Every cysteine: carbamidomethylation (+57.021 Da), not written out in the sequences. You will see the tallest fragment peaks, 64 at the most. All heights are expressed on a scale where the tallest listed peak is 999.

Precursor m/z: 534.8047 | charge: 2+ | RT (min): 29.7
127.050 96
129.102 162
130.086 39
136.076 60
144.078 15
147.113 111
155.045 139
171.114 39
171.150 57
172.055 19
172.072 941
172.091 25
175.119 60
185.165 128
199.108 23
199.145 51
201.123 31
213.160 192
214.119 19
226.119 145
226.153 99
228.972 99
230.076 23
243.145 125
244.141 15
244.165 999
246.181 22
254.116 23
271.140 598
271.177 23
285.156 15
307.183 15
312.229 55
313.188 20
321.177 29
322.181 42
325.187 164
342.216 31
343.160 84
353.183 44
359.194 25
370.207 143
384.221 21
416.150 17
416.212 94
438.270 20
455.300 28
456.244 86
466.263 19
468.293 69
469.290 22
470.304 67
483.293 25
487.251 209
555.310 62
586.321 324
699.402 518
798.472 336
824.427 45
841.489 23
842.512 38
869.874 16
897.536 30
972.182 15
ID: GNVVIVAGDPK (prob. 99%)
Mods: none
Elemental formula: C47H81N13O15
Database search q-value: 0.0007
Order taken from the database: G1-N2
Interpreted peaks:
mz,ion
129.102,y1-H2O
130.086,y1-NH3
144.078,a2
147.113,y1
155.045,b2-NH3
171.114,internal VA
171.150,internal VV-CO
172.072,b2
185.165,internal VI-CO
199.145,internal VV
213.160,internal VI
214.119,internal NV
226.153,y2-H2O
243.145,a3
244.165,y2
254.116,b3-NH3
271.140,b3
312.229,internal VVI
313.188,internal NVV
342.216,a4
343.160,internal VAGD
353.183,b4-NH3
359.194,y3
370.207,b4
416.212,y4
455.300,a5
466.263,b5-NH3
483.293,b5
487.251,y5
586.321,y6
699.402,y7
798.472,y8
897.536,y9

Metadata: Sample conditions: organism: Metallosphaera javensis and Candidatus Micrarchaeota ARM-1; material: whole cells; treatment: co-culture with symbiont ARM-1. Peptides were produced with trypsin as the protease. Instrument and fragmentation method: Orbitrap Exploris 480, HCD.